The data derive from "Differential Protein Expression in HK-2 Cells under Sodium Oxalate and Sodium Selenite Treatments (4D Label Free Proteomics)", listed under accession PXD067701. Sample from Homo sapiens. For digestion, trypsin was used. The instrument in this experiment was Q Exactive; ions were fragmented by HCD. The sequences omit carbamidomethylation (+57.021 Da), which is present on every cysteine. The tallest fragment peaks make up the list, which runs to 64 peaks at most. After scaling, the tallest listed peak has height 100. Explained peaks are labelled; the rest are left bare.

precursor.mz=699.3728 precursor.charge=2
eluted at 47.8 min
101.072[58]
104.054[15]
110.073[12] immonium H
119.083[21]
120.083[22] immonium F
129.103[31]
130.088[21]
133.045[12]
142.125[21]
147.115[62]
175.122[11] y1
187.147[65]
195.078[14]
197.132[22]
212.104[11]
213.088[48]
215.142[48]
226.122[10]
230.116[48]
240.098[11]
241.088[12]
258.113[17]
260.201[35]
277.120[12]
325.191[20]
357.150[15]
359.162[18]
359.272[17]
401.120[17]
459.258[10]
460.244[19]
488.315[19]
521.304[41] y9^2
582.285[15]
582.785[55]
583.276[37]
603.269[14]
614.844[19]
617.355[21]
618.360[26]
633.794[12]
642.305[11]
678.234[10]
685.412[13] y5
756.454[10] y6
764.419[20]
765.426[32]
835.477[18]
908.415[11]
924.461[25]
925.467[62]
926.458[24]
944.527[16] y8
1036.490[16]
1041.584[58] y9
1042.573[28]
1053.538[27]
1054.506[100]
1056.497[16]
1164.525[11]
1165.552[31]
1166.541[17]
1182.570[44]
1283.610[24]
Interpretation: SGPDPSTAILHFR - 75%